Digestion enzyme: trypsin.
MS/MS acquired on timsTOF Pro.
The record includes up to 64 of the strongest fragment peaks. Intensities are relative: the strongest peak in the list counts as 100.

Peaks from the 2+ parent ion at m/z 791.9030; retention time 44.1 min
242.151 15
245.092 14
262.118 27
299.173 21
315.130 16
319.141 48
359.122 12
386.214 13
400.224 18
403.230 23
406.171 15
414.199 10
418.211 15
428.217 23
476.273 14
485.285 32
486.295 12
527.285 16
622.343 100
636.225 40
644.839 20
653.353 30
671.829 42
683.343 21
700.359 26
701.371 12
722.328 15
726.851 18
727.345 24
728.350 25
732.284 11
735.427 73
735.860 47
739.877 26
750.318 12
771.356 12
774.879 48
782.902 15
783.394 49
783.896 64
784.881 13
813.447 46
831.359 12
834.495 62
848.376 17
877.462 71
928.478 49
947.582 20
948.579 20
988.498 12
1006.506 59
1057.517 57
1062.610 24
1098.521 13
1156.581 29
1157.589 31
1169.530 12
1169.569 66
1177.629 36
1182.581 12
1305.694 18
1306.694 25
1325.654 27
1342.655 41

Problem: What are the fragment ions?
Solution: 386.214: y3, 485.285: y4, 622.343: y5, 735.427: y6, 834.495: y7, 947.582: y8, 1062.610: y9, 1177.629: y10, 1305.694: y11, 653.353: y11++, 406.171: b3, 636.225: b5, 848.376: b7, 1098.521: b9, 644.839: y11-NH3++, 732.284: b6-NH3, 831.359: b7-NH3, 782.902: p-H2O++, 783.394: p-NH3++, 359.122: internal QDD, 783.896: p-NH3++ isotope, 948.579: y8 isotope, 1306.694: y11 isotope

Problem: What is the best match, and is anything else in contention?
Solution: NYQDDIVLHVNPR, probability 0.99

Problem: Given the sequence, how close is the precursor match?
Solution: Error +0.9 ppm vs. calculated m/z 791.9023.

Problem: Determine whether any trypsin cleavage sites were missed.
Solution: Zero.

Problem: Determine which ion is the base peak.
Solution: What appears at m/z 622.343 is y5, namely the last 5 residues (HVNPR), charge 1+.